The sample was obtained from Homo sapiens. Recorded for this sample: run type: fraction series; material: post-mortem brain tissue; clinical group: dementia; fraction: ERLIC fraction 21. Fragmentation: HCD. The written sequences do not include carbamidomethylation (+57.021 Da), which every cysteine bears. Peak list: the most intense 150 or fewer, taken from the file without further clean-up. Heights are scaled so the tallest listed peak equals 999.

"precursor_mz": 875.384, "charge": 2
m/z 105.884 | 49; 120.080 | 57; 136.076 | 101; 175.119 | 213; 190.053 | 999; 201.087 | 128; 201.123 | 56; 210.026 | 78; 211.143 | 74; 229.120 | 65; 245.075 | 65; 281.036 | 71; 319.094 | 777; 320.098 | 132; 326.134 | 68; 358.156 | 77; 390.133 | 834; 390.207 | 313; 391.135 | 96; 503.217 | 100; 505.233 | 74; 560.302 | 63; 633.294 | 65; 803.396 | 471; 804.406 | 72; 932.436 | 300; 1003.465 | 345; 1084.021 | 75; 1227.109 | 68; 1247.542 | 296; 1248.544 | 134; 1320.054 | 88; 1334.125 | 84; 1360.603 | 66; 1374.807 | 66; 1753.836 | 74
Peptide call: [Acetyl]-M[Oxidation]EALDEAEGLQDSQR
Assignment confidence: 0.99
Other contenders: nothing close
Elemental formula: C69H112N20O31S; Monoisotopic mass: 1748.7523 Da; Backbone bonds with an ion: 11 of 14; Protein: Tyrosine-protein phosphatase non-receptor type 5 (PTPN5, P54829); Position in protein: 40-54; Taxon: Homo sapiens; Order not shown by the fragments: D5-E6, G9-L10, S13-Q14
What each peak is: 175.119 y1+; 190.053 b1+; 201.087 int EA; 245.075 int DE; 319.094 b2+; 320.098 b2+ 13C; 326.134 b3-CH4SO+; 358.156 int LDE; 390.133 b3+; 390.207 y3+; 391.135 b3+ 13C; 503.217 b4+; 505.233 y4+; 633.294 y5+; 803.396 y7+; 804.406 y7+ 13C; 932.436 y8+; 1003.465 y9+; 1247.542 y11+; 1248.544 y11+ 13C